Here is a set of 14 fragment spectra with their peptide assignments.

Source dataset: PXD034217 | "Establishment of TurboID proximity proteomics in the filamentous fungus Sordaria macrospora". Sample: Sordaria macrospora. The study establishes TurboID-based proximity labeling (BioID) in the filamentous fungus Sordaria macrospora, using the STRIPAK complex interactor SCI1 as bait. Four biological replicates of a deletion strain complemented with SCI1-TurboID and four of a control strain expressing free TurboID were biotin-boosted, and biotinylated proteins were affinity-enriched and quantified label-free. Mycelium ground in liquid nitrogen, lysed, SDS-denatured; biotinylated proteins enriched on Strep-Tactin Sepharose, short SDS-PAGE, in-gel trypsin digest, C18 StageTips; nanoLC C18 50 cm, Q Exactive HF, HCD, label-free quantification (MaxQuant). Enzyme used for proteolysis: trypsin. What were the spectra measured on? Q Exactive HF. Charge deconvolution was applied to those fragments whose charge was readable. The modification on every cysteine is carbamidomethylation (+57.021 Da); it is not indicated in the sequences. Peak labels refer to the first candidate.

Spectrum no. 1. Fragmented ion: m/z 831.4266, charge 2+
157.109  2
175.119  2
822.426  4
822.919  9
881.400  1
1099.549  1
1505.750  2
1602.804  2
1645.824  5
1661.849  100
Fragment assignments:
- 175.119: y1 +R
- 881.400: y8
- 1505.750: y14
- 1099.549: b10
- 157.109: y1-18
- 822.426: prec-18(2+)
- 822.919: prec-17(2+)
- 1661.849: prec
Interpretation: RPVSIVESCAMASVR (0.90)
Theoretical neutral mass: 1660.8389 Da

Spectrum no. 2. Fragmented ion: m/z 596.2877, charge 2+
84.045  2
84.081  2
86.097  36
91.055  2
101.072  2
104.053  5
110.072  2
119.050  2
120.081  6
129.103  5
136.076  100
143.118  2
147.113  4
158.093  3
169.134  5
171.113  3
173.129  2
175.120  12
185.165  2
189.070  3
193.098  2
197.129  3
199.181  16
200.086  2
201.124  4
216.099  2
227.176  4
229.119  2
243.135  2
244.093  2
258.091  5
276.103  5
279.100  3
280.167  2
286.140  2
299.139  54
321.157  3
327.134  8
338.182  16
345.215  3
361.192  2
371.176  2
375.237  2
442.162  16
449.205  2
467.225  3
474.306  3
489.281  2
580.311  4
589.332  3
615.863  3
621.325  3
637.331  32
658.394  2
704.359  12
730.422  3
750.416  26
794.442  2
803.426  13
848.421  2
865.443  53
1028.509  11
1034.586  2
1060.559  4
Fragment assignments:
- 175.120: y1 +R
- 338.182: y2 +Y
- 467.225: y3 +E
- 580.311: y4 +L
- 637.331: y5 +G
- 750.416: y6 +L
- 865.443: y7 +D
- 1028.509: y8 +Y
- 327.134: b2 +YY
- 442.162: b3 +D
- 158.093: y1-17
- 321.157: y2-17
- 848.421: y7-17
- 299.139: a2
- 143.118: int(LG-28)
- 171.113: int(LG)
- 201.124: int(DL-28)
- 229.119: int(DL)
- 243.135: int(LE)
- 279.100: int(YD)
- 286.140: int(DLG)
- 449.205: int(YDLG)
- 84.045: immonium E-18
- 86.097: immonium L/I
- 136.076: immonium Y
Interpretation: YYDLGLEYR (0.99)
Theoretical neutral mass: 1190.5608 Da

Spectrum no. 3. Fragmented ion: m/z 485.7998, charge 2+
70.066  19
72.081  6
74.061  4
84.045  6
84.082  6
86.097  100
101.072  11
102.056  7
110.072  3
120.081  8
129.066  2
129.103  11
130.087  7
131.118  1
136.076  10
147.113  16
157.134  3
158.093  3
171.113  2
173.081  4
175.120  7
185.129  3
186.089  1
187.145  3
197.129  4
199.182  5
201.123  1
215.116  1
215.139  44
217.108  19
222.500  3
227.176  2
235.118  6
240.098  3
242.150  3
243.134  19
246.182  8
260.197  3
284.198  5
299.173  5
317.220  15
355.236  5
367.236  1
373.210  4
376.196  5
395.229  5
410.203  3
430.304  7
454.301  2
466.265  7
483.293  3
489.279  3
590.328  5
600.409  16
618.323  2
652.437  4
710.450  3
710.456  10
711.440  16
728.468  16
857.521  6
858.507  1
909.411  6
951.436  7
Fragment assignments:
- 147.113: y1 +K
- 246.182: y2 +V
- 317.220: y3 +A
- 430.304: y4 +L
- 600.409: y6 +GL
- 728.468: y7 +Q
- 243.134: b2 +LE
- 129.103: y1-18
- 130.087: y1-17
- 711.440: y7-17
- 410.203: b4-18
- 215.139: a2
- 157.134: int(LA-28)
- 158.093: int(QG-28)
- 171.113: int(GL)
- 185.129: int(LA)
- 186.089: int(QG)
- 199.182: int(LL-28)
- 227.176: int(LL)
- 284.198: int(GLL)
- 299.173: int(QGL)
- 355.236: int(GLLA)
- 72.081: immonium V
- 84.045: immonium E-18
- 84.082: immonium K-17
- 86.097: immonium L/I
- 101.072: immonium Q
- 102.056: immonium E
Interpretation: LEQGLLAVK (0.99)
Theoretical neutral mass: 969.5859 Da

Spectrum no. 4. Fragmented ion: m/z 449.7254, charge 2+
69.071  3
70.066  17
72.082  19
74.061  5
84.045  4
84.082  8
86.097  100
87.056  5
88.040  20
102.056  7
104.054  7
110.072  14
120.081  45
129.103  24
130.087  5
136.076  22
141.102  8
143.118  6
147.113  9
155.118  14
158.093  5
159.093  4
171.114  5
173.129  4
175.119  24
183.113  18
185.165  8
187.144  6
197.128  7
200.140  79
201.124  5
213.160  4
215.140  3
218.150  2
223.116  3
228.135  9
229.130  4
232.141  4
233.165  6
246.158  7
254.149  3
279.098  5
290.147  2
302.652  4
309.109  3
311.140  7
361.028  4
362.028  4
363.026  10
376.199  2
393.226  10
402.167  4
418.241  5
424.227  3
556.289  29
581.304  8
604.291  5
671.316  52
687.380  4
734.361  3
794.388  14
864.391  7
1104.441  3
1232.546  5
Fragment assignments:
- 175.119: y1 +R
- 246.158: y2 +A
- 393.226: y3 +F
- 556.289: y4 +Y
- 671.316: y5 +D
- 228.135: b2 +NI
- 158.093: y1-17
- 229.130: y2-17
- 376.199: y3-17
- 87.056: a1
- 200.140: a2
- 279.098: int(DY)
- 311.140: int(YF)
- 86.097: immonium L/I
- 88.040: immonium D
- 120.081: immonium F
- 136.076: immonium Y
Interpretation: NIDYFAR (0.99)
Theoretical neutral mass: 897.4345 Da

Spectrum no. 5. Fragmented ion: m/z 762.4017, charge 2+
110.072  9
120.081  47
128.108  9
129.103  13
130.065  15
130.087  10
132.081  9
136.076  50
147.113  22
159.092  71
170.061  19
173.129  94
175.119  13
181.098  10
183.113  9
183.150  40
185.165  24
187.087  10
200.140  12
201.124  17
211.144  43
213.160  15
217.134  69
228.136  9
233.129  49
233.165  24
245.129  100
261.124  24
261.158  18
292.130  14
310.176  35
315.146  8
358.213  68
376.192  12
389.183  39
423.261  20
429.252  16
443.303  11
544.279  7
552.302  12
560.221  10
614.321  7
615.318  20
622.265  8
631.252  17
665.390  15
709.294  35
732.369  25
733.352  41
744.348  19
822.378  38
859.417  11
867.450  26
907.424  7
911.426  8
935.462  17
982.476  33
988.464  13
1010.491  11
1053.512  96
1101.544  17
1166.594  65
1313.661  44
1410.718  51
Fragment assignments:
- 147.113: y1 +K
- 310.176: y2 +Y
- 423.261: y3 +I
- 552.302: y4 +E
- 665.390: y5 +L
- 867.450: y7 +SD
- 982.476: y8 +D
- 1053.512: y9 +A
- 1166.594: y10 +I
- 1313.661: y11 +F
- 1410.718: y12 +P
- 211.144: b2 +IP
- 358.213: b3 +F
- 859.417: b8
- 1101.544: b10 +LE
- 129.103: y1-18
- 130.087: y1-17
- 183.150: a2
- 217.134: int(PF-28)
- 233.165: int(FI-28)
- 245.129: int(PF)
- 261.158: int(FI)
- 429.252: int(PFIA)
- 544.279: int(PFIAD)
- 120.081: immonium F
- 136.076: immonium Y
Interpretation: IPFIADSDLEIYK (0.99)
Theoretical neutral mass: 1522.7919 Da

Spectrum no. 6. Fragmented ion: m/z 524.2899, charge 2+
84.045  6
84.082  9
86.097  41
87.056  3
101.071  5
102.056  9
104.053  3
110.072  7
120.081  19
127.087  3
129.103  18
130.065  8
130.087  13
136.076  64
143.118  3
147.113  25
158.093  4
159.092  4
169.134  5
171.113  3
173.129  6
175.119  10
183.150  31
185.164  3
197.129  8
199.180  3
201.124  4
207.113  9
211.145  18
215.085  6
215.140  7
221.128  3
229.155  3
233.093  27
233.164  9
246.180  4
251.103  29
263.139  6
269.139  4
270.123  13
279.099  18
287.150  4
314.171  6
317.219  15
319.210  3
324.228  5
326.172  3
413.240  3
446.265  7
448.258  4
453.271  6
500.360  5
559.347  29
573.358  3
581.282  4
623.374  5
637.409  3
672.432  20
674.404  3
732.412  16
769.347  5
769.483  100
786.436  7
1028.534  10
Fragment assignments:
- 147.113: y1 +K
- 246.180: y2 +V
- 317.219: y3 +A
- 446.265: y4 +E
- 559.347: y5 +L
- 672.432: y6 +L
- 769.483: y7 +P
- 279.099: b2 +YD
- 129.103: y1-18
- 130.087: y1-17
- 229.155: y2-17
- 251.103: a2
- 143.118: int(AV-28)
- 171.113: int(AV)
- 183.150: int(PL-28)
- 211.145: int(PL)
- 314.171: int(LEA)
- 324.228: int(PLL)
- 326.172: int(DPL)
- 413.240: int(LEAV)
- 453.271: int(PLLE)
- 623.374: int(PLLEAV)
- 84.045: immonium E-18
- 84.082: immonium K-17
- 86.097: immonium L/I
- 102.056: immonium E
- 136.076: immonium Y
Interpretation: YDPLLEAVK (0.99)
Theoretical neutral mass: 1046.5648 Da

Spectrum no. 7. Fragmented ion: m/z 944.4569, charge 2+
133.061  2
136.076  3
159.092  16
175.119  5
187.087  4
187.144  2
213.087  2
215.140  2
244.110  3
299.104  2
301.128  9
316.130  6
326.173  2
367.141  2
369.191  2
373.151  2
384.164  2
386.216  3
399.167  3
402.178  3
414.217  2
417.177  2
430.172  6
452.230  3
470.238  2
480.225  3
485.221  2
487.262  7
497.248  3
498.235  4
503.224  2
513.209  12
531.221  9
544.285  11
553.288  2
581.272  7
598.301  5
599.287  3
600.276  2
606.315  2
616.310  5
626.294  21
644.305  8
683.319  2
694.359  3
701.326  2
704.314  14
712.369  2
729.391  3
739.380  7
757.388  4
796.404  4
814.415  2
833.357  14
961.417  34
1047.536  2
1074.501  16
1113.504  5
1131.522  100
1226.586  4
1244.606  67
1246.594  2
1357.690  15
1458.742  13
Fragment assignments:
- 175.119: y1 +R
- 487.262: y4 +PSQ
- 544.285: y5 +G
- 704.314: y6 +C
- 833.357: y7 +E
- 961.417: y8 +Q
- 1074.501: y9 +I
- 1131.522: y10 +G
- 1244.606: y11 +L
- 1357.690: y12 +I
- 1458.742: y13 +T
- 301.128: b3 +GGW
- 430.172: b4 +E
- 531.221: b5 +T
- 644.305: b6 +I
- 757.388: b7 +L
- 814.415: b8 +G
- 470.238: y4-17
- 1113.504: y10-18
- 1226.586: y11-18
- 513.209: b5-18
- 626.294: b6-18
- 739.380: b7-18
- 796.404: b8-18
- 402.178: a4
- 503.224: a5
- 616.310: a6
- 729.391: a7
- 187.144: int(TI-28)
- 215.140: int(TI)
- 244.110: int(GW)
- 316.130: int(WE)
- 373.151: int(GWE)
- 399.167: int(WET-18)
- 417.177: int(WET)
- 159.092: immonium W
Interpretation: GGWETILGIQECGPSQR (0.99)
Theoretical neutral mass: 1886.8945 Da

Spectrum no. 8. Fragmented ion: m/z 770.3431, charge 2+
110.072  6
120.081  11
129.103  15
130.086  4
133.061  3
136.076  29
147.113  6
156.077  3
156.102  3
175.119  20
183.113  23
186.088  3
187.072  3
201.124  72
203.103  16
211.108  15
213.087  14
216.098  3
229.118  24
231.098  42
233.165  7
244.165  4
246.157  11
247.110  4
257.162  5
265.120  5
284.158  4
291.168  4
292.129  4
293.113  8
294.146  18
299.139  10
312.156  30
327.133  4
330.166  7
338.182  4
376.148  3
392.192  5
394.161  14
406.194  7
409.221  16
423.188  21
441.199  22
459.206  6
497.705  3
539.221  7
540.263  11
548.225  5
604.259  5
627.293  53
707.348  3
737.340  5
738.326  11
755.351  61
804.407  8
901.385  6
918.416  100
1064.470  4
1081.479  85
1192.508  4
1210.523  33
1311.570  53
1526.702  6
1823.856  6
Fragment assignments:
- 175.119: y1 +R
- 246.157: y2 +A
- 409.221: y3 +Y
- 540.263: y4 +M
- 627.293: y5 +S
- 755.351: y6 +Q
- 918.416: y7 +Y
- 1081.479: y8 +Y
- 1210.523: y9 +E
- 1311.570: y10 +T
- 229.118: b2 +EV
- 330.166: b3 +T
- 459.206: b4 +E
- 392.192: y3-17
- 737.340: y6-18
- 738.326: y6-17
- 901.385: y7-17
- 1192.508: y9-18
- 211.108: b2-18
- 312.156: b3-18
- 441.199: b4-18
- 604.259: b5-18
- 201.124: a2
- 203.103: int(TE-28)
- 213.087: int(TE-18)
- 216.098: int(QS)
- 231.098: int(TE)
- 265.120: int(EY-28)
- 292.129: int(YQ)
- 293.113: int(EY)
- 299.139: int(YY-28)
- 327.133: int(YY)
- 376.148: int(TEY-18)
- 394.161: int(TEY)
- 136.076: immonium Y
Interpretation: EVTEYYQSMYAR (0.99)
Theoretical neutral mass: 1538.6711 Da

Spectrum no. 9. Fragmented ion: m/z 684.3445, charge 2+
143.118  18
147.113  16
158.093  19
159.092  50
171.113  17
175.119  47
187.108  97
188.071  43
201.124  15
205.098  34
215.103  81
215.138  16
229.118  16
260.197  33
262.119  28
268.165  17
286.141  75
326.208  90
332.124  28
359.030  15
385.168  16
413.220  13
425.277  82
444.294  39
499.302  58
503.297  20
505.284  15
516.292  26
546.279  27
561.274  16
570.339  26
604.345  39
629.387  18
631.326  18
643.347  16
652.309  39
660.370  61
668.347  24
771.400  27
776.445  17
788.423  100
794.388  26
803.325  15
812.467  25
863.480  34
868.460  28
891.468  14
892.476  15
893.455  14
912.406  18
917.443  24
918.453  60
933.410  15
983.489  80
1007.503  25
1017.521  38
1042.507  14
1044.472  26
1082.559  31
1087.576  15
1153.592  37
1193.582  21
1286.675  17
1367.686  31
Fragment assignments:
- 147.113: y1 +K
- 505.284: y4 +NLM
- 668.347: y5 +Y
- 868.460: y7 +SL
- 983.489: y8 +D
- 1082.559: y9 +V
- 1153.592: y10 +A
- 215.103: b2 +DV
- 286.141: b3 +A
- 187.108: a2
- 1367.686: prec
Interpretation: DVAVDSLYNLMK (0.98)
Theoretical neutral mass: 1366.6803 Da

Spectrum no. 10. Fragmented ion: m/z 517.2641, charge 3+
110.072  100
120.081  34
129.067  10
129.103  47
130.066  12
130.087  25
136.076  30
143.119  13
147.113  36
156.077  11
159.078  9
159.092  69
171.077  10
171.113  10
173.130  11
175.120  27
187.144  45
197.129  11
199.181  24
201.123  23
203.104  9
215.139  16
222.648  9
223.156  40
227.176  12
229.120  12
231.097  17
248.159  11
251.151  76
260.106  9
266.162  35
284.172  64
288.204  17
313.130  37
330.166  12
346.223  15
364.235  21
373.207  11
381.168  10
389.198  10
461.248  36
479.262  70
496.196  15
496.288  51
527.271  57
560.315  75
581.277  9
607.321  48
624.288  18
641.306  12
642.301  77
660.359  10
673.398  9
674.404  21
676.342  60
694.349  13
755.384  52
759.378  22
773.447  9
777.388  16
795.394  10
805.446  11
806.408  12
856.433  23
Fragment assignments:
- 147.113: y1 +K
- 284.172: y2 +H
- 527.271: y4 +GW
- 642.301: y5 +D
- 755.384: y6 +L
- 856.433: y7 +T
- 251.151: b2 +HL
- 364.235: b3 +L
- 479.262: b4 +D
- 607.321: b5 +Q
- 694.349: b6 +S
- 795.394: b7 +T
- 129.103: y1-18
- 130.087: y1-17
- 266.162: y2-18
- 624.288: y5-18
- 346.223: b3-18
- 461.248: b4-18
- 676.342: b6-18
- 777.388: b7-18
- 389.198: b7-18(2+)
- 223.156: a2
- 187.144: int(TL-28)
- 197.129: int(TL-18)
- 199.181: int(LL-28)
- 201.123: int(LD-28)
- 215.139: int(TL)
- 227.176: int(LL)
- 229.120: int(LD)
- 330.166: int(TLD)
- 381.168: int(GWH)
- 496.196: int(DGWH)
- 110.072: immonium H
- 159.092: immonium W
Interpretation: HLLDQSTLDGWHK (0.99)
Theoretical neutral mass: 1548.7685 Da

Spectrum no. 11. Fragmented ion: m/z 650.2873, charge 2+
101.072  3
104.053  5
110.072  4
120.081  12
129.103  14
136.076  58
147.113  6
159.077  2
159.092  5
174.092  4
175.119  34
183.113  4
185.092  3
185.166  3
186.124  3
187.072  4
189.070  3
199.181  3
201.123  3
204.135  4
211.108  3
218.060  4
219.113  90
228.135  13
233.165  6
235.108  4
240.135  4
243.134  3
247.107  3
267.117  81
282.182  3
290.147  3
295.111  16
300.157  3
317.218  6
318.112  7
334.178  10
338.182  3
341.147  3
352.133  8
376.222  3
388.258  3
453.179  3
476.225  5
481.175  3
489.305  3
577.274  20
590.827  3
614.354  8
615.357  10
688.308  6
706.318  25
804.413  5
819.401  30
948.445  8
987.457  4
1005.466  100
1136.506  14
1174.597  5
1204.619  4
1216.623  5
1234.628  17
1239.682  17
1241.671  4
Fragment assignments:
- 175.119: y1 +R
- 290.147: y2 +D
- 476.225: y3 +W
- 577.274: y4 +T
- 706.318: y5 +E
- 819.401: y6 +I
- 948.445: y7 +E
- 1005.466: y8 +G
- 1136.506: y9 +M
- 295.111: b2 +YM
- 352.133: b3 +G
- 481.175: b4 +E
- 688.308: y5-18
- 987.457: y8-18
- 267.117: a2
- 453.179: a4
- 159.077: int(GE-28)
- 187.072: int(GE)
- 189.070: int(MG)
- 243.134: int(EI)
- 300.157: int(GEI)
- 318.112: int(MGE)
- 104.053: immonium M
- 136.076: immonium Y
- 159.092: immonium W
Interpretation: YMGEIETWDR (0.99)
Theoretical neutral mass: 1298.5601 Da

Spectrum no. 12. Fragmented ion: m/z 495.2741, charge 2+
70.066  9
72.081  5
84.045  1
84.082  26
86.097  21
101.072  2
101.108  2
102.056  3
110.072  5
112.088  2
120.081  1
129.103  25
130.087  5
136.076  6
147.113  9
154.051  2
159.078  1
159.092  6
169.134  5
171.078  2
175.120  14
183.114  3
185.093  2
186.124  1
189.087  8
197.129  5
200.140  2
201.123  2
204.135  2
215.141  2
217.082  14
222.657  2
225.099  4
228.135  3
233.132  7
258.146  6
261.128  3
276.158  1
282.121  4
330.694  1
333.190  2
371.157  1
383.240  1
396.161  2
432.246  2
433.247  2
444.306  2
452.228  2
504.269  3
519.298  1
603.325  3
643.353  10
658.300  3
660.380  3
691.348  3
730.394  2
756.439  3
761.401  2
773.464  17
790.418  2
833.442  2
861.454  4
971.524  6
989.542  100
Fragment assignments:
- 147.113: y1 +K
- 519.298: y4 +MLQ
- 691.348: y6 +GD
- 790.418: y7 +V
- 861.454: y8 +A
- 200.140: b2 +KA
- 129.103: y1-18
- 130.087: y1-17
- 258.146: y2-17
- 183.114: b2-17
- 101.108: a1
- 72.081: immonium V
- 84.045: immonium Q-17
- 84.082: immonium K-17
- 86.097: immonium L/I
- 101.072: immonium Q
Interpretation: KAVGDMLQK (0.90)
Theoretical neutral mass: 988.5376 Da

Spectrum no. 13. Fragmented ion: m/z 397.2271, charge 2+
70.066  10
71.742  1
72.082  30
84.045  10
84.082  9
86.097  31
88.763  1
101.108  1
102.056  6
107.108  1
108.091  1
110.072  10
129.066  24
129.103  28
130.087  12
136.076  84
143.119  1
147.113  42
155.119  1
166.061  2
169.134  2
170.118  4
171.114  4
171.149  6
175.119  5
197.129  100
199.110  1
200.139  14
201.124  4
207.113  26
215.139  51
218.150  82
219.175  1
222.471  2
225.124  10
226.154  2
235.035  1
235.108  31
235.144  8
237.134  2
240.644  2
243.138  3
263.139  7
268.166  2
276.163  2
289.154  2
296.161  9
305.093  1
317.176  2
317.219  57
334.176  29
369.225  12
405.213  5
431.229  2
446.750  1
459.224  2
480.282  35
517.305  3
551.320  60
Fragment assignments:
- 147.113: y1 +K
- 218.150: y2 +A
- 317.219: y3 +V
- 480.282: y4 +Y
- 240.644: y4(2+)
- 551.320: y5 +A
- 276.163: y5(2+)
- 243.138: b2 +EI
- 129.103: y1-18
- 130.087: y1-17
- 200.139: y2-18
- 201.124: y2-17
- 225.124: b2-18
- 296.161: b3-18
- 459.224: b4-18
- 102.056: a1
- 215.139: a2
- 143.119: int(VA-28)
- 171.114: int(VA)
- 207.113: int(AY-28)
- 235.108: int(AY)
- 235.144: int(YV-28)
- 263.139: int(YV)
- 334.176: int(AYV)
- 405.213: int(AYVA)
- 72.082: immonium V
- 84.045: immonium E-18
- 84.082: immonium K-17
- 86.097: immonium L/I
- 101.108: immonium K
- 136.076: immonium Y
Interpretation: EIAYVAK (0.95)
Theoretical neutral mass: 792.4382 Da

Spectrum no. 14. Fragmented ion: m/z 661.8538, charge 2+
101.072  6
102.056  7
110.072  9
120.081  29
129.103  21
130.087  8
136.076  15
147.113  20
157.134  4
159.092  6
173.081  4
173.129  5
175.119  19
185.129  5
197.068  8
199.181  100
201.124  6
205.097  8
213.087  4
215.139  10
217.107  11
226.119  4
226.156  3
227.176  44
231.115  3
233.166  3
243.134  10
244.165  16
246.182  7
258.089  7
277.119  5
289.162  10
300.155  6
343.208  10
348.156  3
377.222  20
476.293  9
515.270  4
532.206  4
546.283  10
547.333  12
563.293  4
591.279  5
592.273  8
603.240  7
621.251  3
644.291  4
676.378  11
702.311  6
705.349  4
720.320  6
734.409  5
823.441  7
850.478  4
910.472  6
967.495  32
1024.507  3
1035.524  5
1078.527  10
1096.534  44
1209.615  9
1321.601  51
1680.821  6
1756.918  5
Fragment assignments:
- 147.113: y1 +K
- 246.182: y2 +V
- 377.222: y3 +M
- 476.293: y4 +V
- 547.333: y5 +A
- 676.378: y6 +E
- 823.441: y7 +F
- 910.472: y8 +S
- 967.495: y9 +G
- 1096.534: y10 +E
- 1209.615: y11 +L
- 227.176: b2 +IL
- 129.103: y1-18
- 130.087: y1-17
- 1078.527: y10-18
- 199.181: a2
- 215.139: int(LE-28)
- 231.115: int(VM)
- 243.134: int(LE)
- 277.119: int(FE)
- 300.155: int(LEG)
- 348.156: int(FEA)
- 102.056: immonium E
- 120.081: immonium F
Interpretation: ILEGSFEAVMVK (0.99)
Theoretical neutral mass: 1321.6952 Da